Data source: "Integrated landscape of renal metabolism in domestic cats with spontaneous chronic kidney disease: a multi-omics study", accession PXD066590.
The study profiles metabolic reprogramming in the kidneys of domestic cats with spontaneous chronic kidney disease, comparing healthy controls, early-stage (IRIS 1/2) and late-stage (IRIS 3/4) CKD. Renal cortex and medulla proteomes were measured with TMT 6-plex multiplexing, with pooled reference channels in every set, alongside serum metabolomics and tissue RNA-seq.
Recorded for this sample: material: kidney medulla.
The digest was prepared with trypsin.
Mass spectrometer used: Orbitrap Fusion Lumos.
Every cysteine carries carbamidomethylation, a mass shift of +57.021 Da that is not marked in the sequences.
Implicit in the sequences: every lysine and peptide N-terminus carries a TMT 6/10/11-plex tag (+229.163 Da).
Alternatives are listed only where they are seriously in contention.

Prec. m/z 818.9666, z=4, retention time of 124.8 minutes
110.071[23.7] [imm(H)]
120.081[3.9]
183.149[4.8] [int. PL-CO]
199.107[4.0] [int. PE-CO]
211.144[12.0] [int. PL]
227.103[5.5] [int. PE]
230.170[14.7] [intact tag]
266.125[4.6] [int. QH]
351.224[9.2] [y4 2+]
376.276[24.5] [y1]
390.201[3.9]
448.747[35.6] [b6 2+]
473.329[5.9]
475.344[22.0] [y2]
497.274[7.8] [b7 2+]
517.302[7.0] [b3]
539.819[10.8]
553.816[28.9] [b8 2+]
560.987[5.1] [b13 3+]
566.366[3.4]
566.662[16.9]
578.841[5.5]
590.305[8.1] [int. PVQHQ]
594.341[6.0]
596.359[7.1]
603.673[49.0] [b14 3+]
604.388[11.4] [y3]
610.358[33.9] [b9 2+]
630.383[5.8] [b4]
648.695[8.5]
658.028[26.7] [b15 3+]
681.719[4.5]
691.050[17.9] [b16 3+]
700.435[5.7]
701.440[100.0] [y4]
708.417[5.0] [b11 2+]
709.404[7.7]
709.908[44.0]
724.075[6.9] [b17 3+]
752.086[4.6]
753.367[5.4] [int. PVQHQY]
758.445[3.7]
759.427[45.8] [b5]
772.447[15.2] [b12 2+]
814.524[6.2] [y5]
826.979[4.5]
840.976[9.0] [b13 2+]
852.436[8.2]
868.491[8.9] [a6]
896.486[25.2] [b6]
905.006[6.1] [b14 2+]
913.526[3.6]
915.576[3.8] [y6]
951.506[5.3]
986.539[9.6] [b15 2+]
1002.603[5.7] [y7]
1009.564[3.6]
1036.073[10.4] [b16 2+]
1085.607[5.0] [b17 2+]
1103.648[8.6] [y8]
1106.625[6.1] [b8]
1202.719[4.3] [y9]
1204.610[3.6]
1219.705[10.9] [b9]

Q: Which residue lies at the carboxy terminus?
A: That is lysine (K).

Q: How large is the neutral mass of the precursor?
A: 3271.837 Da, obtained as 4 × (m/z − 1.00728).

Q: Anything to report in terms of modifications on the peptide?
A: Modifications to report: none.

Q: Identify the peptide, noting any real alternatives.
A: MVGLEHPLIPVQHQYVVTSTIPEVK (prob. 99%)